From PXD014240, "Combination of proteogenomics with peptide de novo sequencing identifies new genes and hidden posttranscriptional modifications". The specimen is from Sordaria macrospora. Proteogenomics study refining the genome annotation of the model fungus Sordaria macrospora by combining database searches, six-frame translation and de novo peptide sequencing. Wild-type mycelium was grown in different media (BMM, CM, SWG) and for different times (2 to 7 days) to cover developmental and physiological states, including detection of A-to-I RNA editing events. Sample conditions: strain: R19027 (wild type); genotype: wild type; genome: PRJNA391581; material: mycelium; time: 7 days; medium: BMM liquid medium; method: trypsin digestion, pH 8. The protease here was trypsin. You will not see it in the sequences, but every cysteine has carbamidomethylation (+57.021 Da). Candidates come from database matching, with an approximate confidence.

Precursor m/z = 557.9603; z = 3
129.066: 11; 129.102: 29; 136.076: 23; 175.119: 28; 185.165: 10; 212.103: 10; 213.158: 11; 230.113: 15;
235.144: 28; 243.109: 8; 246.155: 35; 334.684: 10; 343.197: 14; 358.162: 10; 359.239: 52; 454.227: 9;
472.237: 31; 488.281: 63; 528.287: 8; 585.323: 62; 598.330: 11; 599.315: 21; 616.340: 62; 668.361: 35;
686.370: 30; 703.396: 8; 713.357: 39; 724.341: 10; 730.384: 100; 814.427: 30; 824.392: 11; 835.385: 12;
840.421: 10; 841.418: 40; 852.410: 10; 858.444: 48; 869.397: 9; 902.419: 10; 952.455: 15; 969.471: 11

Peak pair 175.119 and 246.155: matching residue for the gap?
With a residue mass of 71.037, alanine (A) matches the gap of 71.036.

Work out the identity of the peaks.
730.384 → y6
488.281 → y4
585.323 → b5
616.340 → y5
359.239 → y3
858.444 → y7
841.418 → y7-17
713.357 → y6-17
246.155 → y2
668.361 → b6-18
472.237 → b4
814.427 → b7
686.370 → b6
175.119 → y1
599.315 → y5-17
230.113 → int TQ
343.197 → b3
598.330 → y5-18
969.471 → y8-17
358.162 → int DEL
334.684 → b6-18^2
212.103 → int TQ-18
454.227 → b4-18
243.109 → int QN

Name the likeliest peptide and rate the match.
KVDELTQQNQELAR (confidence 99%)

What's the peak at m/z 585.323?
The signal at m/z 585.323 corresponds to b5, namely the first 5 residues (KVDEL), charge 1+.

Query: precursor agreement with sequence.
Theoretical m/z = 557.9602, thus error = +0.2 ppm.

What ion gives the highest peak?
The m/z 730.384 peak is y6, meaning the last 6 residues (NQELAR), charge 1+.